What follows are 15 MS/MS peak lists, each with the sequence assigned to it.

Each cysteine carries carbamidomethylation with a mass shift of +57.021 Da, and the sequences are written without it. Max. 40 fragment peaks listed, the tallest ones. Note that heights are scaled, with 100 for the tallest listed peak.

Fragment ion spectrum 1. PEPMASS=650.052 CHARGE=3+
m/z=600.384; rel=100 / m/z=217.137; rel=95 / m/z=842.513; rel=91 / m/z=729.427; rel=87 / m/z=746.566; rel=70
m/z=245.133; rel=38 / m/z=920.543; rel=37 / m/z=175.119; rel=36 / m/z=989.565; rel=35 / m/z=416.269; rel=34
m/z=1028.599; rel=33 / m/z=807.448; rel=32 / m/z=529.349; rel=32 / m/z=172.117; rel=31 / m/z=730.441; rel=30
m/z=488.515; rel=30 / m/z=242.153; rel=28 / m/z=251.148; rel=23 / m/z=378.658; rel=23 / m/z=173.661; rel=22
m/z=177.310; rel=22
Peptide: MLIQLHALSVLEALQLR (0.99)
PTMs: none
Calculated mass: 1947.1339 Da
Bond coverage: 9 of 16
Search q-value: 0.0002
Peak identities: y5 at 600.384 | a2 at 217.137 | y7 at 842.513 | y6 at 729.427 | b2 at 245.133 | b8 at 920.543 | y1 at 175.119 | b9-H2O at 989.565 | y3 at 416.269 | b7 at 807.448 | y4 at 529.349 | IQ internal at 242.153

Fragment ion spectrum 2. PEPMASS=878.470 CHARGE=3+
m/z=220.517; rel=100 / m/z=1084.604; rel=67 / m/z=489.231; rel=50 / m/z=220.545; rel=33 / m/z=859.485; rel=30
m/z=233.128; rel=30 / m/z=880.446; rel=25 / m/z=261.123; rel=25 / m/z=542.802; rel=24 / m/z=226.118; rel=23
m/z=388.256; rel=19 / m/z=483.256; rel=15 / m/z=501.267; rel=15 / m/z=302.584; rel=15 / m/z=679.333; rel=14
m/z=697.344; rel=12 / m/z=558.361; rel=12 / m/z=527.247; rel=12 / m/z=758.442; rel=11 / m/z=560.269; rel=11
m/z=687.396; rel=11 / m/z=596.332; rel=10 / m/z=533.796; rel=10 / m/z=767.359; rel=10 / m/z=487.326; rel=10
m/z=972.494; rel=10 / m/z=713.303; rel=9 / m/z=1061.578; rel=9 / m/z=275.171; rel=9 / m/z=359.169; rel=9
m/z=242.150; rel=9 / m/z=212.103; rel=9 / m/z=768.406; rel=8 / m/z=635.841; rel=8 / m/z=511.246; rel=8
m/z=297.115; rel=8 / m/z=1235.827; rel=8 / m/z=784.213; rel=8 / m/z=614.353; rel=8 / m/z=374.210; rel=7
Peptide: LGTASAIQFTAPYLDPQTAEAVLQK (0.90)
PTMs: none
Calculated mass: 2632.3748 Da
Bond coverage: 11 of 24
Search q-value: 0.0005
Peak identities: y10 at 1084.604 | PYLD internal at 489.231 | y8 at 859.485 | y10(2+) at 542.802 | y3 at 388.256 | b6-H2O at 483.256 | b6 at 501.267 | y5 at 558.361 | PQTAE internal at 527.247 | y7 at 758.442 | y6 at 687.396 | b7-H2O at 596.332 | y10-H2O(2+) at 533.796 | y4 at 487.326 | b11 at 1061.578 | y2 at 275.171 | b7 at 614.353 | PYL internal at 374.210

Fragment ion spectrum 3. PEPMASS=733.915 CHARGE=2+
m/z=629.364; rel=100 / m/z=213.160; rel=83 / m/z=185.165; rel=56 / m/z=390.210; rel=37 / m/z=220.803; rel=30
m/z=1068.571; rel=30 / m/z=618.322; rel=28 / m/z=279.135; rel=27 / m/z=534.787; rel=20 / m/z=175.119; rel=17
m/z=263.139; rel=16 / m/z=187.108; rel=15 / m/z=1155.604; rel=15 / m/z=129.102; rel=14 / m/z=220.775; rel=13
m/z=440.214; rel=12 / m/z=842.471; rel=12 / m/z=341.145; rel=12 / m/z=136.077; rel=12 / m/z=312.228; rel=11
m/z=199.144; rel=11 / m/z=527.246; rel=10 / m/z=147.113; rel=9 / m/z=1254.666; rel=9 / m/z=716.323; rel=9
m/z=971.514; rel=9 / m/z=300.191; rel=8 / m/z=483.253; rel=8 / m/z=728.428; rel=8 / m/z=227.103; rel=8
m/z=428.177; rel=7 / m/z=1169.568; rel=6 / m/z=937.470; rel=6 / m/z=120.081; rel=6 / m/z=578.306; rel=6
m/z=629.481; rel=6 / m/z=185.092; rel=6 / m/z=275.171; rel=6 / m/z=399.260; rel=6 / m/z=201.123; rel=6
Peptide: VLVSPENVPGSIQK (0.99)
PTMs: none
Calculated mass: 1465.8140 Da
Bond coverage: 9 of 13
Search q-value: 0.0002
Peak identities: y6 at 629.364 | b2 at 213.160 | a2 at 185.165 | y10 at 1068.571 | y10(2+) at 534.787 | VS internal at 187.108 | y11 at 1155.604 | y1-H2O at 129.102 | PENV internal at 440.214 | y8 at 842.471 | PEN internal at 341.145 | b3 at 312.228 | y1 at 147.113 | y12 at 1254.666 | y9 at 971.514 | LVS internal at 300.191 | PGSIQ internal at 483.253 | y7 at 728.428 | PE internal at 227.103 | SPEN internal at 428.177 | y11(2+) at 578.306 | SP internal at 185.092 | y2 at 275.171 | b4 at 399.260 | SI internal at 201.123

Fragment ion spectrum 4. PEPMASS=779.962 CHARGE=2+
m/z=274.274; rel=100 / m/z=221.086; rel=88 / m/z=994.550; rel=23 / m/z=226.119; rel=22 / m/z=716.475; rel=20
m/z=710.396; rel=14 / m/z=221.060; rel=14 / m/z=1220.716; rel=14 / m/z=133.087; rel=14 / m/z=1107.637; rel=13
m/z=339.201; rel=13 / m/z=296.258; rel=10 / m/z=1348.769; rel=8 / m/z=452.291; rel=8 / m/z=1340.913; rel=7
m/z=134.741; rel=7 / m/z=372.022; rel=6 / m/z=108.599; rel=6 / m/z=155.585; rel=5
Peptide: LPQLINAVFGAIFR (0.90)
PTMs: none
Calculated mass: 1557.9031 Da
Bond coverage: 5 of 13
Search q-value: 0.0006
Peak identities: y9 at 994.550 | y6 at 710.396 | y11 at 1220.716 | y10 at 1107.637 | b3 at 339.201 | y12 at 1348.769 | b4 at 452.291

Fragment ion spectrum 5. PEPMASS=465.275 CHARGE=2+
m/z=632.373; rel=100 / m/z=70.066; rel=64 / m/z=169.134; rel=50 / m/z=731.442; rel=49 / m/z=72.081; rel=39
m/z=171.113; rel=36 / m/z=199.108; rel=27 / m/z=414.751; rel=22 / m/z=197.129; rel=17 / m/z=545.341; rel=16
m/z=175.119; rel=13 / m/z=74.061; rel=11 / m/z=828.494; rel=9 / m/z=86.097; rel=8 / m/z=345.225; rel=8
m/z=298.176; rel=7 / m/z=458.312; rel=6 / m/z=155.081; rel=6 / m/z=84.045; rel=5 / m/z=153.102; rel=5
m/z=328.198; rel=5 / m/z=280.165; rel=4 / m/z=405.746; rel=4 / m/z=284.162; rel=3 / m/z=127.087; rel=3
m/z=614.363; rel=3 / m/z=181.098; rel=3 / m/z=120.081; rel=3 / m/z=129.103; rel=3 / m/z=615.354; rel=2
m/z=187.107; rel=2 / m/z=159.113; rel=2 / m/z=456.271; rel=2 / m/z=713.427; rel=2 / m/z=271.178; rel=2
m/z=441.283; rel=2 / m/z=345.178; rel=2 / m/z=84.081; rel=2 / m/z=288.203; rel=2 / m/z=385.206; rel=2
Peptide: TPVSSLGIR (0.99)
PTMs: none
Calculated mass: 928.5342 Da
Bond coverage: 8 of 8
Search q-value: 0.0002
Peak identities: y6 at 632.373 | P immonium at 70.066 | PV-CO internal at 169.134 | y7 at 731.442 | V immonium at 72.081 | a2 at 171.113 | b2 at 199.108 | y8(2+) at 414.751 | PV internal at 197.129 | y5 at 545.341 | y1 at 175.119 | a1 at 74.061 | y8 at 828.494 | L/I immonium at 86.097 | y3 at 345.225 | b3 at 298.176 | y4 at 458.312 | y3-NH3 at 328.198 | b3-H2O at 280.165 | y8-H2O(2+) at 405.746 | PVS internal at 284.162 | y6-H2O at 614.363 | b2-H2O at 181.098 | VS internal at 187.107 | VS-CO internal at 159.113 | p-H2O(2+) at 456.271 | y7-H2O at 713.427 | y2-NH3 at 271.178 | y4-NH3 at 441.283 | SSLG internal at 345.178 | y2 at 288.203 | b4 at 385.206

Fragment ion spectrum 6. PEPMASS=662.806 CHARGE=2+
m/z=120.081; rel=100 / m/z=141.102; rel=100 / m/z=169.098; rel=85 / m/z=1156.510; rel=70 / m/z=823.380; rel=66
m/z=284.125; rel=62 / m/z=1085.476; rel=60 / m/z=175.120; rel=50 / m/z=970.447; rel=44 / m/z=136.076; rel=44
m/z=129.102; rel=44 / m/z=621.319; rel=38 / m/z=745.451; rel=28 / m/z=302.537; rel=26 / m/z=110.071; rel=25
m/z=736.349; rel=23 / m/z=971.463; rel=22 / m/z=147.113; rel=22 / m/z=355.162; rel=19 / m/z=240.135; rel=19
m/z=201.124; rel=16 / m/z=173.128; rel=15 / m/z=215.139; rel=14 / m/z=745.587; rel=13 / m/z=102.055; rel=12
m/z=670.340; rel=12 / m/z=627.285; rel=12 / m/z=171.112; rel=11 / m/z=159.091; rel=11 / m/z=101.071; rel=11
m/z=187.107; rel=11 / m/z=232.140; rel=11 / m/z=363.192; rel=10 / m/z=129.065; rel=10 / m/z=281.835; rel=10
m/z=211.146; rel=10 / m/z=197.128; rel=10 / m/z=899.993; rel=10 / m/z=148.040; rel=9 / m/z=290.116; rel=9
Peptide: APADFSDMMLAR (0.99)
PTMs: none
Calculated mass: 1323.5951 Da
Bond coverage: 8 of 11
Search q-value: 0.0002
Peak identities: F immonium at 120.081 | a2 at 141.102 | b2 at 169.098 | y10 at 1156.510 | y7 at 823.380 | PAD internal at 284.125 | y9 at 1085.476 | y1 at 175.120 | y8 at 970.447 | y5 at 621.319 | y6 at 736.349 | b4 at 355.162 | b3 at 240.135 | y11(2+) at 627.285

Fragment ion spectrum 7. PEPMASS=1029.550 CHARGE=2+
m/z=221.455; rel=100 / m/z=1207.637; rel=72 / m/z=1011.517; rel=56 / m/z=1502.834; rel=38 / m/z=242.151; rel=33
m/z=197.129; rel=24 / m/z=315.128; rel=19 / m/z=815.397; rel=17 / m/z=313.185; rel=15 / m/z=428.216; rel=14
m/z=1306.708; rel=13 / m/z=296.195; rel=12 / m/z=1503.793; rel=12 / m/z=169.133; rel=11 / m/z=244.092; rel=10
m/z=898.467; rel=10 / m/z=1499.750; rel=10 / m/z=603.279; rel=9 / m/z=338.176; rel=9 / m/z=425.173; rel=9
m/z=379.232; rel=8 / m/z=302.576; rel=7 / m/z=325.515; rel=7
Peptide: LQADQPVVPVPVYQDVYK (0.90)
PTMs: none
Calculated mass: 2057.0833 Da
Bond coverage: 8 of 17
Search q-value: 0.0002
Peak identities: y10 at 1207.637 | y8 at 1011.517 | y13 at 1502.834 | b2 at 242.151 | PV internal at 197.129 | y6 at 815.397 | b3 at 313.185 | b4 at 428.216 | y11 at 1306.708 | PVV internal at 296.195 | PV-CO internal at 169.133 | DQ internal at 244.092 | PVYQD internal at 603.279

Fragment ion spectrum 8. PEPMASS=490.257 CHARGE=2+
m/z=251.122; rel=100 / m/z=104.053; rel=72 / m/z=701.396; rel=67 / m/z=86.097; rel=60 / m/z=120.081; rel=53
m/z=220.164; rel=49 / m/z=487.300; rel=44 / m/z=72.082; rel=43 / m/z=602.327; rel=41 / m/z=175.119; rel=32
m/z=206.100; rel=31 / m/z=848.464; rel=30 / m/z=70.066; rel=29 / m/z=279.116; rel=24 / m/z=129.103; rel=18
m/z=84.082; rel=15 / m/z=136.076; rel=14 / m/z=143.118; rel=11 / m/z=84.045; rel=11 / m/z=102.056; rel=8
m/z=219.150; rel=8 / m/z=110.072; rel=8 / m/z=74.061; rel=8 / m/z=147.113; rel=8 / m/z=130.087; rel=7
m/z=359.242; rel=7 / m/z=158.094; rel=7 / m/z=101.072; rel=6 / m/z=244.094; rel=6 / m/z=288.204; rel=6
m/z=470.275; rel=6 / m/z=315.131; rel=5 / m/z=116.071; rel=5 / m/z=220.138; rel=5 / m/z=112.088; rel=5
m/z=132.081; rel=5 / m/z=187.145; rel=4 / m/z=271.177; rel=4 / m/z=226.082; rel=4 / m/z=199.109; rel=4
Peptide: MFVDQAIR (0.99)
PTMs: none
Calculated mass: 978.4957 Da
Bond coverage: 7 of 7
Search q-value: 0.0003
Peak identities: a2 at 251.122 | M immonium at 104.053 | y6 at 701.396 | L/I immonium at 86.097 | F immonium at 120.081 | y4 at 487.300 | V immonium at 72.082 | y5 at 602.327 | y1 at 175.119 | y7 at 848.464 | b2 at 279.116 | Q-NH3 immonium at 84.045 | y3 at 359.242 | y1-NH3 at 158.094 | Q immonium at 101.072 | DQ internal at 244.094 | y2 at 288.204 | y4-NH3 at 470.275 | DQA internal at 315.131 | R-NH3 immonium at 112.088 | y2-NH3 at 271.177

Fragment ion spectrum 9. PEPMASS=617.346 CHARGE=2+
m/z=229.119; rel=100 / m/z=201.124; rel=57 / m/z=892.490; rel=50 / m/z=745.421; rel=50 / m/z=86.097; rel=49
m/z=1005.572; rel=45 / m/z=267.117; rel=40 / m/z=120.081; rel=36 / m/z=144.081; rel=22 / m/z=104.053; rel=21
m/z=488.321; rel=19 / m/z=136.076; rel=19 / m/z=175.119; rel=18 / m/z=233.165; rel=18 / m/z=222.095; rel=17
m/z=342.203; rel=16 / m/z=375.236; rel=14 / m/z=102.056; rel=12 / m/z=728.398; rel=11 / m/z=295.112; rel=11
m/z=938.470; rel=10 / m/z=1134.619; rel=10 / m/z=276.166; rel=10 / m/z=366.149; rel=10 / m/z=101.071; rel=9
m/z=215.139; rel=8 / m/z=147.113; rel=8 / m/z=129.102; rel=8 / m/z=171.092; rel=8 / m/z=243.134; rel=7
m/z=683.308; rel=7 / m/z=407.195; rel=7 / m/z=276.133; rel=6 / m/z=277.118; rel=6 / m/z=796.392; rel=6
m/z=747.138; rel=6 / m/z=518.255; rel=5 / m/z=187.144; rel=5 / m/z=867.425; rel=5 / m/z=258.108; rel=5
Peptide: VELFQEIVTR (0.99)
PTMs: none
Calculated mass: 1232.6765 Da
Bond coverage: 8 of 9
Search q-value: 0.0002
Peak identities: b2 at 229.119 | a2 at 201.124 | y7 at 892.490 | y6 at 745.421 | L/I immonium at 86.097 | y8 at 1005.572 | F immonium at 120.081 | y4 at 488.321 | y1 at 175.119 | b3 at 342.203 | y3 at 375.236 | E immonium at 102.056 | y6-NH3 at 728.398 | y9 at 1134.619 | y2 at 276.166 | Q immonium at 101.071 | EL-CO internal at 215.139 | EL internal at 243.134 | FQ internal at 276.133 | QE internal at 258.108

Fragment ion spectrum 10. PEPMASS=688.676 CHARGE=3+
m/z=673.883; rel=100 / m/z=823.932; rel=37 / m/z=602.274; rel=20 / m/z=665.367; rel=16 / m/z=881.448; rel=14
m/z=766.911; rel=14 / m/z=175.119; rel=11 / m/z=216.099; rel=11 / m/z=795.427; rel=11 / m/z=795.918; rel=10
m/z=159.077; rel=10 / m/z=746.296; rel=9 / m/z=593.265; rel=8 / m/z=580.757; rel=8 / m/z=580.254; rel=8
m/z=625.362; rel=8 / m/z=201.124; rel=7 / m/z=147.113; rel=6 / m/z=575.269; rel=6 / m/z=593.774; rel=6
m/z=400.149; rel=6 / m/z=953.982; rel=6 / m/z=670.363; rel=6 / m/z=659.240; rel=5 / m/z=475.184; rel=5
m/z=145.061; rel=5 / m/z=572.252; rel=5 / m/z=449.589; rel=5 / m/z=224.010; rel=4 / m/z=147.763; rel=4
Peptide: TGGSDGGGEPPQTPRPSLPTR (0.90)
PTMs: none
Calculated mass: 2063.0032 Da
Bond coverage: 9 of 20
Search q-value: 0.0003
Peak identities: y12(2+) at 673.883 | y16(2+) at 823.932 | y12-NH3(2+) at 665.367 | y17(2+) at 881.448 | y14(2+) at 766.911 | y1 at 175.119 | b3 at 216.099 | y15(2+) at 795.427 | b2 at 159.077 | y11(2+) at 625.362 | SL internal at 201.124 | b5-H2O at 400.149 | b6 at 475.184 | GS internal at 145.061

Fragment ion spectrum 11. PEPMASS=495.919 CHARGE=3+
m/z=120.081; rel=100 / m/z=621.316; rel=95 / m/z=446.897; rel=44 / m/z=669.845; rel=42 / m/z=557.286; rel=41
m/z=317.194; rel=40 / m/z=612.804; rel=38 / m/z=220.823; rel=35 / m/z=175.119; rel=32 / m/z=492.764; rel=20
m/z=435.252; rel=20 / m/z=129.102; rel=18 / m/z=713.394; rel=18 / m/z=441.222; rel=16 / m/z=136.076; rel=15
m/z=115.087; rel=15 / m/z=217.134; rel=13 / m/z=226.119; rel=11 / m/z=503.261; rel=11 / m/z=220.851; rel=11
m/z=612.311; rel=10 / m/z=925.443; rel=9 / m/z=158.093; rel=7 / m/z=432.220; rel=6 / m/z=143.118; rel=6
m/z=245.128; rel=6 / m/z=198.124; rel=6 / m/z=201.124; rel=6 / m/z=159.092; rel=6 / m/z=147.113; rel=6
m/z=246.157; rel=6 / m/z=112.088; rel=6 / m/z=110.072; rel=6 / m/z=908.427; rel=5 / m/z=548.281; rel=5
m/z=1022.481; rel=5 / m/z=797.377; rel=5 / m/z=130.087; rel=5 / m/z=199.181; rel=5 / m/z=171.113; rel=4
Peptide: FPQEDRPLADAAR (0.99)
PTMs: none
Calculated mass: 1484.7372 Da
Bond coverage: 11 of 12
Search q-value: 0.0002
Peak identities: F immonium at 120.081 | y11(2+) at 621.316 | y12(3+) at 446.897 | y12(2+) at 669.845 | y10(2+) at 557.286 | y3 at 317.194 | y11-NH3(2+) at 612.804 | y1 at 175.119 | y9(2+) at 492.764 | y8(2+) at 435.252 | y7 at 713.394 | a2 at 217.134 | PQ internal at 226.119 | y5 at 503.261 | y11-H2O(2+) at 612.311 | y1-NH3 at 158.093 | y4 at 432.220 | b2 at 245.128 | PQ-CO internal at 198.124 | y2 at 246.157 | R-NH3 immonium at 112.088 | y10-H2O(2+) at 548.281

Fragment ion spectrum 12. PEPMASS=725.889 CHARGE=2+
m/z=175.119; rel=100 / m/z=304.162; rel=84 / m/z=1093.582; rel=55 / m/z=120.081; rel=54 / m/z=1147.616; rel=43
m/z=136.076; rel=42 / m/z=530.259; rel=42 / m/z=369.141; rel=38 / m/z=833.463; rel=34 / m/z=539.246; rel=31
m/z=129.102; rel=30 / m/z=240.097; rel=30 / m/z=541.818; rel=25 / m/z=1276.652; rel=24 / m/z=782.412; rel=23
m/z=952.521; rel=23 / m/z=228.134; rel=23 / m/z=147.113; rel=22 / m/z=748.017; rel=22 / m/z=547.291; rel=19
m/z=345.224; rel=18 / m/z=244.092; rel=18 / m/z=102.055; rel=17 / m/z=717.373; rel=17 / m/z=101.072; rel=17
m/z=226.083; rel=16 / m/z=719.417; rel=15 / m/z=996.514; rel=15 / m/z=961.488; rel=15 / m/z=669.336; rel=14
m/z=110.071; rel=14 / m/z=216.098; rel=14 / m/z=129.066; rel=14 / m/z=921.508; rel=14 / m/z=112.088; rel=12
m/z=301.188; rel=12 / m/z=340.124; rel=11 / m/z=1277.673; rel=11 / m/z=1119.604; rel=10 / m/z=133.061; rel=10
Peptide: [-17.0265]-QQELGLLRPEER (0.99)
PTMs: cyclisation to pyroglutamate on the N-terminus
Calculated mass: 1449.7576 Da
Bond coverage: 6 of 11
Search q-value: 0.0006
Peak identities: y1 at 175.119 | y2 at 304.162 | b10 at 1147.616 | y4 at 530.259 | b3 at 369.141 | b5 at 539.246 | b2 at 240.097 | y9(2+) at 541.818 | b11 at 1276.652 | y6-NH3 at 782.412 | y8-NH3 at 952.521 | E immonium at 102.055 | p-NH3(2+) at 717.373 | Q immonium at 101.072 | y5-NH3 at 669.336 | b8 at 921.508 | R-NH3 immonium at 112.088

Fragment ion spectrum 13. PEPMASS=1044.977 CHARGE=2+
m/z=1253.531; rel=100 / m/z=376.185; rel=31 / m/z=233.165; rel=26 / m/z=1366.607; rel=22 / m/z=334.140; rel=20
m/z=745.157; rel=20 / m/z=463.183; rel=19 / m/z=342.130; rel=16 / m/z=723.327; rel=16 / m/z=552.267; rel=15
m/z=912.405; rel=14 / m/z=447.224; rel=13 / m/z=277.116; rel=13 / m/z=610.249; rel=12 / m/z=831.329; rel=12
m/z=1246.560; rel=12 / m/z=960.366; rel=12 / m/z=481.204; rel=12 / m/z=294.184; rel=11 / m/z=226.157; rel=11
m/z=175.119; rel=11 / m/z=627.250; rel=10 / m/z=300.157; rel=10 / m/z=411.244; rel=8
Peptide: FIDAFELPEDCTVEEFK (0.90)
PTMs: only the fixed ones
Calculated mass: 2087.9398 Da
Bond coverage: 7 of 16
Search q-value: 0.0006
Peak identities: y10 at 1253.531 | b3 at 376.185 | a2 at 233.165 | y11 at 1366.607 | DAF internal at 334.140 | DAFE internal at 463.183 | PED internal at 342.130 | b6 at 723.327 | y4 at 552.267 | y7 at 912.405 | b4 at 447.224 | FE internal at 277.116 | y2 at 294.184 | IDA internal at 300.157

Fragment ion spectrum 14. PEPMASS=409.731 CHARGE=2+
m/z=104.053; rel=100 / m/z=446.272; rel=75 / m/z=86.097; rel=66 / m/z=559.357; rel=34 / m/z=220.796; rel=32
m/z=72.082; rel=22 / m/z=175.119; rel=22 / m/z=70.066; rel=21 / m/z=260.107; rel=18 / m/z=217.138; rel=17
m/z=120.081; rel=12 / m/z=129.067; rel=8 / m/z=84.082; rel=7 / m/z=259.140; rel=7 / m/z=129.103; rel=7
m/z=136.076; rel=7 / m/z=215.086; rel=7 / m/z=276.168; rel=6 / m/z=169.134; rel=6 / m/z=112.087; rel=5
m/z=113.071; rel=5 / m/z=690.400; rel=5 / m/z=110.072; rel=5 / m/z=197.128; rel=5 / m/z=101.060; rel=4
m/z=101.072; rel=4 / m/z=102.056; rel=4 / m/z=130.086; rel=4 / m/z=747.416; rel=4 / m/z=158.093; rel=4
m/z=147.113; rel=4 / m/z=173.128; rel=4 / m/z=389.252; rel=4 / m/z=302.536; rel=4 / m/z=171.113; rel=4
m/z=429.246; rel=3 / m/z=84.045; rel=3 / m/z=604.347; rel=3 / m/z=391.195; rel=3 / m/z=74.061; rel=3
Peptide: AGMIGLTR (0.99)
PTMs: none
Calculated mass: 817.4480 Da
Bond coverage: 7 of 7
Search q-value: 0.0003
Peak identities: M immonium at 104.053 | y4 at 446.272 | L/I immonium at 86.097 | y5 at 559.357 | y1 at 175.119 | b3 at 260.107 | b2 at 129.067 | y2-NH3 at 259.140 | y2 at 276.168 | R-NH3 immonium at 112.087 | y6 at 690.400 | a2 at 101.072 | y7 at 747.416 | y1-NH3 at 158.093 | y3 at 389.252 | IG internal at 171.113 | y4-NH3 at 429.246 | T immonium at 74.061

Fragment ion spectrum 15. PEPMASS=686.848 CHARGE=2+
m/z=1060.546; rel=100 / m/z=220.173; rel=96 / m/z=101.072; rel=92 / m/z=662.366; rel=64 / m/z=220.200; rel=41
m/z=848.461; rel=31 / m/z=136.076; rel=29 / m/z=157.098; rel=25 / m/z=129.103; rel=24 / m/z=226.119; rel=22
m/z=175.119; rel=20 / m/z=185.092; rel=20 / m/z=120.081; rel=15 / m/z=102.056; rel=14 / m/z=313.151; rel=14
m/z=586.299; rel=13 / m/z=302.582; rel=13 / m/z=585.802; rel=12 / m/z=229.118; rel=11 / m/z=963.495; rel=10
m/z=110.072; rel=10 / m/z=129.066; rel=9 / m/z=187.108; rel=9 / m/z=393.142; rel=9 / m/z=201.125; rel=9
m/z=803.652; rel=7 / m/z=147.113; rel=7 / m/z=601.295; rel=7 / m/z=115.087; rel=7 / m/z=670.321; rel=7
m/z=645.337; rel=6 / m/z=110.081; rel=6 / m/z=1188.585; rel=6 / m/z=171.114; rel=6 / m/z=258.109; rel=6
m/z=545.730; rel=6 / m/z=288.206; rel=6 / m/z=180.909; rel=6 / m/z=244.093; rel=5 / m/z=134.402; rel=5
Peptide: SPQPDSVPYNLR (0.99)
PTMs: none
Calculated mass: 1371.6783 Da
Bond coverage: 7 of 11
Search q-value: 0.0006
Peak identities: y9 at 1060.546 | Q immonium at 101.072 | y5 at 662.366 | y7 at 848.461 | Y immonium at 136.076 | a2 at 157.098 | PQ internal at 226.119 | y1 at 175.119 | b2 at 185.092 | b3 at 313.151 | y10-NH3(2+) at 586.299 | y10-H2O(2+) at 585.802 | y8 at 963.495 | SV internal at 187.108 | y5-NH3 at 645.337 | y10 at 1188.585 | y2 at 288.206

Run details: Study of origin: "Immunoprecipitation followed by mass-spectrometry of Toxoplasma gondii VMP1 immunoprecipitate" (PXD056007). Taxonomy: Toxoplasma gondii RH. Sample details: strain: RH TIR1; material: tachyzoites grown in human foreskin fibroblasts; genotype: VMP1 auxin-inducible degron, HA-tagged; treatment: no auxin (IAA); time: 48 h post-infection; extract: anti-HA immunoprecipitate. The protease here was trypsin. Data were collected with HCD fragmentation on Q Exactive HF.